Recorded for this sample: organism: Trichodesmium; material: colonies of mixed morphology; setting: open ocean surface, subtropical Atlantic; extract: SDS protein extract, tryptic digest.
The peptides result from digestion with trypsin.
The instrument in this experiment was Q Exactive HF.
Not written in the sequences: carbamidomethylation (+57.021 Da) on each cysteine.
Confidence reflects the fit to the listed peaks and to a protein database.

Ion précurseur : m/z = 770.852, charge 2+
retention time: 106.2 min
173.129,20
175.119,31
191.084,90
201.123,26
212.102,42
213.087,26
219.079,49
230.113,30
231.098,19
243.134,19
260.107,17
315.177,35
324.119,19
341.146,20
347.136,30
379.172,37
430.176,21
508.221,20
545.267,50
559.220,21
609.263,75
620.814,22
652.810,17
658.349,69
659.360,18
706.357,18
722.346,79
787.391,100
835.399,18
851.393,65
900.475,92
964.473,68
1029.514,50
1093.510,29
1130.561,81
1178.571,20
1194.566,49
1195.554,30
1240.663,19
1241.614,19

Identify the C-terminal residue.
R, arginine.

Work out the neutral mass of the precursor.
It comes to 1539.689 Da, via (m/z − 1.00728) × 2.

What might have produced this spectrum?
SMQTELEITEGM[+15.9949]R
Match confidence: near certain, 99%
Other contenders: none close

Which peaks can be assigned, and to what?
  175.119 y1
  191.084 a2
  212.102 internal-QT-H2O
  213.087 internal-TE-H2O
  219.079 b2
  230.113 internal-QT
  231.098 internal-TE
  243.134 internal-EL
  260.107 internal-MQ
  315.177 y3-CH4SO
  347.136 b3
  379.172 y3
  430.176 b4-H2O
  508.221 y4
  545.267 y5-CH4SO
  559.220 b5-H2O
  609.263 y5
  652.810 y11-H2O(2+)
  658.349 y6-CH4SO
  722.346 y6
  787.391 y7-CH4SO
  851.393 y7
  900.475 y8-CH4SO
  964.473 y8
  1029.514 y9-CH4SO
  1093.510 y9
  1130.561 y10-CH4SO
  1194.566 y10

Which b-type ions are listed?
b2 and b3.